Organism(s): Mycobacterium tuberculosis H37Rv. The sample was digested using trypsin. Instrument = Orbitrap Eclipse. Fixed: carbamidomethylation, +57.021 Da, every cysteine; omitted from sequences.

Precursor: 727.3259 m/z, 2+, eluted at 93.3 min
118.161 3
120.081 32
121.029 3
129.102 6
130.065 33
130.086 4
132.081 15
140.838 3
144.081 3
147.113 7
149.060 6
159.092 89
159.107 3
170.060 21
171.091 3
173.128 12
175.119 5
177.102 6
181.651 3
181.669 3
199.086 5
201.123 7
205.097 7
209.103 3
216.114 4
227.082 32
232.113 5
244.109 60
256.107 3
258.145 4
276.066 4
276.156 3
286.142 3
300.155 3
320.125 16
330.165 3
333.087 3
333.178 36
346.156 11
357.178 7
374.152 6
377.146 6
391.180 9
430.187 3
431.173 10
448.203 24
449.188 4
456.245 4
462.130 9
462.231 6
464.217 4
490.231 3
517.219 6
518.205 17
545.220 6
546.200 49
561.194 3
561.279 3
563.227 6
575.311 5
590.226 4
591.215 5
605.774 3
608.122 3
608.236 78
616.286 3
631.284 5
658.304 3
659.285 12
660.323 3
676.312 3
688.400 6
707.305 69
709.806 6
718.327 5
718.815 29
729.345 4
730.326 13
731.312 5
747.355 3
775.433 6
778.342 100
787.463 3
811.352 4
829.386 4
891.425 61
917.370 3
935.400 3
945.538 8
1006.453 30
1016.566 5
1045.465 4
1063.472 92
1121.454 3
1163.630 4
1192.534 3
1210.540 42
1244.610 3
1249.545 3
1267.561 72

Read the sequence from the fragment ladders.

Converting the precursor at m/z 727.3259 (2+) to neutral mass gives 1452.637 Da.

y series read C-terminus first; origin at water plus a proton (19.018):
y1 147.113: +128.095 = K
y2 276.156: +129.043 = E
y3 333.178: +57.022 = G
y5 608.236: +275.058 = possibly C(+57.02) + D (order not shown)
y6 707.305: +99.069 = V
y7 778.342: +71.037 = A
y8 891.425: +113.083 = L/I
y10 1063.472: +172.047 = possibly D + G (order not shown)
y11 1210.540: +147.068 = F
y12 1267.561: +57.021 = G
Last y ion to MH+: 186.08 = W

b series, N-terminal residue first, counted from a proton (1.007):
b2 244.109: +243.102 = possibly D + Q, or E + N, or G + W (order not shown)
b3 391.180: +147.071 = F
b4 448.203: +57.023 = G
b5 563.227: +115.024 = D
b6 676.312: +113.085 = L/I
b7 747.355: +71.043 = A
b9 1006.453: +259.098 = possibly C(+57.02) + V, or M + Q (order not shown)

Between the cleavages of b 1006.453 and y 608.236, by the precursor mass: 160.04 = C(+57.02)
Between the cleavages of b 1006.453 and y 333.178, by the precursor mass: 115.02 = D

This spectrum was matched to WGFGDLAVCDGEK, which has a computed mass of 1452.634 Da. Telling L from I takes more than these masses.

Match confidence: confident, 99%
What each peak is:
* 778.342 = y7
* 1063.472 = y10
* 159.092 = immonium W
* 608.236 = y5
* 1267.561 = y12
* 707.305 = y6
* 891.425 = y8
* 244.109 = b2
* 1210.540 = y11
* 333.178 = y3
* 120.081 = immonium F
* 1006.453 = b9
* 718.815 = p-17^2+
* 448.203 = b4
* 320.125 = int FGD
* 431.173 = y4-17
* 391.180 = b3
* 462.130 = int CDGE
* 147.113 = y1
* 357.178 = int GDLA
* 205.097 = int GF
* 545.220 = b5-18
* 129.102 = y1-18
* 563.227 = b5
* 177.102 = int GF-28
* 377.146 = int GFGD
* 591.215 = y5-17
* 718.327 = p-18^2+
* 258.145 = y2-18
* 130.086 = y1-17
* 590.226 = y5-18
* 1045.465 = y10-18
* 729.345 = b7-18
* 276.066 = int CD
* 216.114 = a2
* 1249.545 = y12-18
* 1192.534 = y11-18
* 676.312 = b6
* 605.774 = y11^2+
* 276.156 = y2
* 658.304 = b6-18
* 300.155 = int DLA
* 286.142 = int GDL
* 333.087 = int CDG
* 430.187 = b4-18
* 747.355 = b7